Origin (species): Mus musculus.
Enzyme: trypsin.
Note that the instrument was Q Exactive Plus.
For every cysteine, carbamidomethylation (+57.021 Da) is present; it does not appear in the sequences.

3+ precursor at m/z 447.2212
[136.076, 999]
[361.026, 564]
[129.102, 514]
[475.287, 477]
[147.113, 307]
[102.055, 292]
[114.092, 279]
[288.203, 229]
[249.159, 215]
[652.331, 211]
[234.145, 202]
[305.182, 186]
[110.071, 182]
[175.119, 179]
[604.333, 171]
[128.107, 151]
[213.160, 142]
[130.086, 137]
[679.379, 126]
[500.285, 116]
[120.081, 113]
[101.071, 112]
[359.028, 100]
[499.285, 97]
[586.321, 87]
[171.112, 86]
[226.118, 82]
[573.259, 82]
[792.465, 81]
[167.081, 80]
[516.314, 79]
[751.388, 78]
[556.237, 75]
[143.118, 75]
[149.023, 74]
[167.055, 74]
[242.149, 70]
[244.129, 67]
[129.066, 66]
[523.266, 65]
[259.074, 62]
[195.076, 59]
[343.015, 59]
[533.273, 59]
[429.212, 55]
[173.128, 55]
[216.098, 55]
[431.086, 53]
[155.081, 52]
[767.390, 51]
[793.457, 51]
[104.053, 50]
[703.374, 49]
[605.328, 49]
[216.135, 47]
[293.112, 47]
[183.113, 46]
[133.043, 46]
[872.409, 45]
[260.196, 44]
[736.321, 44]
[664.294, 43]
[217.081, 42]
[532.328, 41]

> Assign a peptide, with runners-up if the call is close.
- DKNTNYEGLASK - 0.99

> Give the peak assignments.
102.055 -> imm(E), 129.102 -> y1-H2O, 130.086 -> y1-NH3, 136.076 -> imm(Y), 147.113 -> y1, 216.135 -> a2, 226.118 -> b2-H2O, 234.145 -> y2, 242.149 -> GLA internal, 244.129 -> b2, 305.182 -> y3, 475.287 -> y5, 556.237 -> b5-NH3, 573.259 -> b5, 586.321 -> y6-H2O, 604.333 -> y6, 736.321 -> b6, 767.390 -> y7

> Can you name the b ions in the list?
b2, b5 and b6.

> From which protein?
Diacylglycerol kinase epsilon (Dgke, Q9R1C6), residues 198 to 209; it is shared, with other genes numbering 1.

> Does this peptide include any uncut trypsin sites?
Total missed: 1 (after K2).

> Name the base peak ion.
You are looking at imm(Y) at m/z 136.076, which corresponds to the immonium ion of tyrosine.